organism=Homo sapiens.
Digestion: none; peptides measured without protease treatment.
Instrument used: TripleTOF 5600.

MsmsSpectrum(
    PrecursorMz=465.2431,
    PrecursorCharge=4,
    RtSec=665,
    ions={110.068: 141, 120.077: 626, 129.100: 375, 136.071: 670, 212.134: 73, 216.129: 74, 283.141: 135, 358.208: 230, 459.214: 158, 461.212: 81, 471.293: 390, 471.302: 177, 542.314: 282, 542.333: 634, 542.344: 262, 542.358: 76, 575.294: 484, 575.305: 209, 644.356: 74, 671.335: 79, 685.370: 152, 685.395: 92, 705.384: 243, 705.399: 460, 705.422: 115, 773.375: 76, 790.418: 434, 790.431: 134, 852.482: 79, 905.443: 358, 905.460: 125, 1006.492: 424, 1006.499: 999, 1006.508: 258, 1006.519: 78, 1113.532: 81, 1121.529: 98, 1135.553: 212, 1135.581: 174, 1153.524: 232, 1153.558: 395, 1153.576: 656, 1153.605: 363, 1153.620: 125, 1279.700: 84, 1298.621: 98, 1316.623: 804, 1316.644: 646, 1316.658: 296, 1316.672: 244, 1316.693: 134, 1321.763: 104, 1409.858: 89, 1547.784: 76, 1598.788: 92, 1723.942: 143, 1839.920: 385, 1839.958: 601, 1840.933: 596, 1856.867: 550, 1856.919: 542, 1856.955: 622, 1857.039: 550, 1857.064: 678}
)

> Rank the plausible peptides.
KTQLAYFTDSKNTGRQ [99%]

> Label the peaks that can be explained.
358.208 -> b(3), 471.293 -> b(4), 542.333 -> b(5), 575.294 -> y(5), 685.370 -> y(6)-H2O, 705.399 -> b(6), 790.418 -> y(7), 905.443 -> y(8), 1006.492 -> y(9), 1135.553 -> y(10)-H2O, 1153.558 -> y(10), 1298.621 -> y(11)-H2O, 1316.623 -> y(11)

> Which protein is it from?
N-acetylglucosamine-1-phosphotransferase subunits alpha/beta (GNPTAB, Q3T906), residues 911 to 926.

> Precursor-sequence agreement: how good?
Calc. m/z 465.2418, error +2.8 ppm.

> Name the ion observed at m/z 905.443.
The signal at m/z 905.443 is annotated y(8): the last 8 residues (DSKNTGRQ), charge 1+.